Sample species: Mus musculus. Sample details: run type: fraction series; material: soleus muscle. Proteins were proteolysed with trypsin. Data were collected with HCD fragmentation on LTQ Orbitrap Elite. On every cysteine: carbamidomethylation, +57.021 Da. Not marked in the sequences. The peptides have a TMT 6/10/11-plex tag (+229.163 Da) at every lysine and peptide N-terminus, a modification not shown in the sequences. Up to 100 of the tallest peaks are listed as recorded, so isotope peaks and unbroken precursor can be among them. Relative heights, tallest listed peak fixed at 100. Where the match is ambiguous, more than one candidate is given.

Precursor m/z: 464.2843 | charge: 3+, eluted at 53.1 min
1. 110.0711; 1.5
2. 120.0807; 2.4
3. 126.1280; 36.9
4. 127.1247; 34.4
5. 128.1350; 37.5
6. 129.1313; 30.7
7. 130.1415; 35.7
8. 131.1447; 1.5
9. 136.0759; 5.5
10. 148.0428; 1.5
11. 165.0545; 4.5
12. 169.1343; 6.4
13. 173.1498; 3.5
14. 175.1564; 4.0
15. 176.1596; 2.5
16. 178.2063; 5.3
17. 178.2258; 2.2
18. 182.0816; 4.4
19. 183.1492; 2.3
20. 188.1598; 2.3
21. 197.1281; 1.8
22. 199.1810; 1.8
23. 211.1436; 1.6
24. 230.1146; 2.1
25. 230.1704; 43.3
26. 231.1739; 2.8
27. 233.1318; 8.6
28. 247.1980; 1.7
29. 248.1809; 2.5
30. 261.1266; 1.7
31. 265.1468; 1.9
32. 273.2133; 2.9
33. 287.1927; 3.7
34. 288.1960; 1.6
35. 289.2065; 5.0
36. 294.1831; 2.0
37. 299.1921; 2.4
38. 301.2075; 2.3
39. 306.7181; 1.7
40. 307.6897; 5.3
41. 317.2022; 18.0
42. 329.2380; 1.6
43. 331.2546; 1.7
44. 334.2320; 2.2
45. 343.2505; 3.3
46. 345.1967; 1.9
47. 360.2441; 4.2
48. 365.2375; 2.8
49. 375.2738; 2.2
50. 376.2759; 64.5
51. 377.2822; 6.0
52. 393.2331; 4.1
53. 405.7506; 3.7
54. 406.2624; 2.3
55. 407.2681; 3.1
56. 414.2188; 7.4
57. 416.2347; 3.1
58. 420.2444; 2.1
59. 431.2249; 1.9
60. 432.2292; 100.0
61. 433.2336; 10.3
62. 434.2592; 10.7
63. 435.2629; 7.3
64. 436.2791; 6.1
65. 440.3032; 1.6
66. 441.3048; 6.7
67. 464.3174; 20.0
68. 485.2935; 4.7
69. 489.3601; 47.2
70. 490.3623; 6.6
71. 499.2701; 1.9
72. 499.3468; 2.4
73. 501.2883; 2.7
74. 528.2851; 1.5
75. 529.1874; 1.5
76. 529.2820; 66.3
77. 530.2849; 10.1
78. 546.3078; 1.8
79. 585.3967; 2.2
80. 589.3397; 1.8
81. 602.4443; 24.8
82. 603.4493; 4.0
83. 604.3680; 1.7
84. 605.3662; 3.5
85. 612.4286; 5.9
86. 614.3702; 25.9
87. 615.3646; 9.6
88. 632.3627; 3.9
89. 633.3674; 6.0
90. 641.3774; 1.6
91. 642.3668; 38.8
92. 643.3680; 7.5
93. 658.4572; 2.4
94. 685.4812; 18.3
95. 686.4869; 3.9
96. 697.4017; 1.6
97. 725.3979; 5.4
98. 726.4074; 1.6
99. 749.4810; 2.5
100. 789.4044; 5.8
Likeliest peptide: SDPIM(ox)LLK - confident
Mods: oxidation on M5; Molecular formula: C57[13C]8H113N11[15N]2O17S; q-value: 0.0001; From protein: Pyruvate dehydrogenase E1 component subunit alpha, somatic form, mitochondrial (Pdha1, P35486); Protein positions: 314-321; Species: Mus musculus; Measured neutral mass: 1389.831 Da; Stretches of unproven order: none
Annotation:
mz,ion
432.2292,b2
529.2820,b3
376.2759,y1
489.3601,y2
230.1704,intact tag
642.3668,b4
128.1350,reporter
126.1280,reporter
130.1415,reporter
127.1247,reporter
129.1313,reporter
614.3702,a4
602.4443,y3
685.4812,y4-64
317.2022,b1
433.2336,b2 isotope
530.2849,b3 isotope
233.1318,int IM(ox)-28
643.3680,b4 isotope
414.2188,b2-18
490.3623,y2 isotope
377.2822,y1 isotope
789.4044,b5
289.2065,a1
603.4493,y3 isotope
686.4869,y4-64 isotope
231.1739,intact tag isotope
501.2883,a3
749.4810,y4
183.1492,int PI-28
261.1266,int IM(ox)
211.1436,int PI
131.1447,reporter